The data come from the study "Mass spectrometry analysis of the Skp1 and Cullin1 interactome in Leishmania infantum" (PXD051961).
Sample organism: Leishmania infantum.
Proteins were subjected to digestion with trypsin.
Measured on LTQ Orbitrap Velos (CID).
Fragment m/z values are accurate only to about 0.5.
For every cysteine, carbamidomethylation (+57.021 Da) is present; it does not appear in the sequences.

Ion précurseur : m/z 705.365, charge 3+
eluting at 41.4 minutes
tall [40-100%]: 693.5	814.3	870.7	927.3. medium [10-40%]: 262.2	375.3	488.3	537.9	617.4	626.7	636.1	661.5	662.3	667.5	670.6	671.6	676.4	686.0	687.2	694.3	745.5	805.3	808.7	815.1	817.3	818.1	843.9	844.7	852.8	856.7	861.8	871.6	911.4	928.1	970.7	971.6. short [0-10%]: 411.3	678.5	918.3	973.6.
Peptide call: GGPQAAGTTAVETEVQELLSR - 99%
Formula: C88H148N26O34
Assignments: 262.2 = y(2); 375.3 = y(3); 488.3 = y(4); 617.4 = y(5); 745.5 = y(6); 973.6 = y(8); 537.9 = y(9)^2+; 817.3 = y(15)^2+; 852.8 = y(16)^2+; 411.3 = b(5); 911.4 = b(11); 636.1 = b(14)^2+; 814.3 = b(17)^2+; 870.7 = b(18)^2+; 927.3 = b(19)^2+; 970.7 = b(20)^2+; 676.4 = b(15)-18^2+